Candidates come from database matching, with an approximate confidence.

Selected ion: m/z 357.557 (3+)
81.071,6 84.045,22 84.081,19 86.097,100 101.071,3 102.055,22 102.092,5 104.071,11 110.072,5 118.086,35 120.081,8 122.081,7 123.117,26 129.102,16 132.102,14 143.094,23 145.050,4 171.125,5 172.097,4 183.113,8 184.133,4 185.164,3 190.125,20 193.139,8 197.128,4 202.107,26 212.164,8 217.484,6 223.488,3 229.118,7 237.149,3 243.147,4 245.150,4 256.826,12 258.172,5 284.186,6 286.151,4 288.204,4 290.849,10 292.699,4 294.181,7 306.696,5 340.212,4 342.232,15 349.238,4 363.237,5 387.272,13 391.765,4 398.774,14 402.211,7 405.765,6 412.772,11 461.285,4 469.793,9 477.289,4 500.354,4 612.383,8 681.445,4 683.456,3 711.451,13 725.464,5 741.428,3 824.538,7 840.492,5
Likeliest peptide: KERVVVLEV
Certainty: 98%
Modifications: none
Elemental formula: C48H87N13O14
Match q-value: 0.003
Source protein: Ubiquitin carboxyl-terminal hydrolase 19 (USP19, O94966)
Residues: 769-777
Ion assignments:
118.086  y1
612.383  b5
306.696  b5(2+)
711.451  b6
824.538  b7
412.772  b7(2+)
477.289  b8(2+)
229.118  y2-18
683.456  a6
84.045  imm E-18
84.081  imm K-17
86.097  imm L/I
102.055  imm E

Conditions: Organism(s): Homo sapiens. Experimental condition: strain: HMy2.C1R transfected with HLA-B*40:02; material: B lymphoblastoid cells; extract: HLA class I-bound peptides (W6/32 immunoaffinity, acid elution). No digest: the peptides were measured without adding a protease. Acquisition: HCD on Q Exactive.